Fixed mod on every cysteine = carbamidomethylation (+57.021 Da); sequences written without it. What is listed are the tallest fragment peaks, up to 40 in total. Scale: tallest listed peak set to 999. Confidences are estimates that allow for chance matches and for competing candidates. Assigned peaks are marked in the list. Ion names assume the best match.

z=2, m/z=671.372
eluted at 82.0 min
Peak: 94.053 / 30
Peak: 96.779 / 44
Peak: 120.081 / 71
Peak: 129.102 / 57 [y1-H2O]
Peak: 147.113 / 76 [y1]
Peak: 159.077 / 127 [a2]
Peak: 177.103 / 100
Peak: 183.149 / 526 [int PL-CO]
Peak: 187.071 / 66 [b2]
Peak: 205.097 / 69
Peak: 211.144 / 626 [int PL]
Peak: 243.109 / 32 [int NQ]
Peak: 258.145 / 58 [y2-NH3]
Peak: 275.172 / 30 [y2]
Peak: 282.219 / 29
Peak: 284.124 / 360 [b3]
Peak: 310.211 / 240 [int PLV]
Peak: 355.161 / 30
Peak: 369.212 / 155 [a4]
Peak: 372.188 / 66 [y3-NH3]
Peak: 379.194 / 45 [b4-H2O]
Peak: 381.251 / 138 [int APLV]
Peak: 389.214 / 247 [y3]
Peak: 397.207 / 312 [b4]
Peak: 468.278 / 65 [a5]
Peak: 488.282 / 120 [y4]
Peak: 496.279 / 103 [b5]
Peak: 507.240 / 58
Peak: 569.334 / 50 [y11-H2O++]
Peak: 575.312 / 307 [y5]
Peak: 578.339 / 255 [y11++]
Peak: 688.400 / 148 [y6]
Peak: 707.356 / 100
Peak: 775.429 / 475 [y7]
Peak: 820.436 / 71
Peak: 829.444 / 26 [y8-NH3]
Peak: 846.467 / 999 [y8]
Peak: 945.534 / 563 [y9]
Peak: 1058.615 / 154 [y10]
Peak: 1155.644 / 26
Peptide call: DAPLVASLSVNQK
How sure: 99%
Close rivals: none found
Modified residues: none
Elemental formula: C58H100N16O20
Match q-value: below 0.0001
Source protein: Sulfite reductase [NADPH] flavoprotein alpha-component (cysJ, Q8X7U1)
Taxon: Escherichia coli
Neutral mass: 1340.729 Da
Residues the ladder does not order: D1-A2

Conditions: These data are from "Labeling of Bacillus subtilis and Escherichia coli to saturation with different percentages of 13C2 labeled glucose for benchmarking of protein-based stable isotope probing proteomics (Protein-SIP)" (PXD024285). The study's record names Escherichia coli and Bacillus subtilis subsp. subtilis 6051-HGW. The sample: strain: K12; material: cells; medium: M9 minimal medium with glucose; treatment: glucose-2-13C labeling; dose: 0% 13C2 glucose (natural abundance). Digestion: trypsin. The instrument was Q Exactive Plus, and the fragmentation method was HCD.